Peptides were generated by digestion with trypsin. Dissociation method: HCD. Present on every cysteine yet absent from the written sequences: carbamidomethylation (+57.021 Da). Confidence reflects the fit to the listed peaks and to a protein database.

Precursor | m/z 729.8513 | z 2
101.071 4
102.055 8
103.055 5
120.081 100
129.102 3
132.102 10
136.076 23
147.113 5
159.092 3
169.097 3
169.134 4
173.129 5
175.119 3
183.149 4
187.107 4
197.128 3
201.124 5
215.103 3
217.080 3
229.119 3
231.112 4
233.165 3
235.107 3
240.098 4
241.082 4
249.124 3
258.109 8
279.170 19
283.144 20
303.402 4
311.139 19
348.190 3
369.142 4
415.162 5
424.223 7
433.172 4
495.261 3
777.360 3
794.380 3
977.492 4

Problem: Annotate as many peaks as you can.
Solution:
132.102,y1
279.170,y2
311.139,b2
424.223,b3
495.261,b4
794.380,b7
777.360,b7-NH3
283.144,a2
240.098,int QE-H2O
258.109,int QE
348.190,int YLA
101.071,Imm-Q
102.055,Imm-E
120.081,Imm-F
136.076,Imm-Y

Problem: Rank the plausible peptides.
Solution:
- FYLAGNQEQEFL, probability 99%

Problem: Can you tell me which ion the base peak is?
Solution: The ion observed at m/z 120.081 is Imm-F. It represents the immonium ion of phenylalanine.

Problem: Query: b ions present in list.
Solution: b2, b3, b4 and b7.

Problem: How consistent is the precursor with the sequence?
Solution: Theoretical m/z = 729.8486, thus error = +3.7 ppm.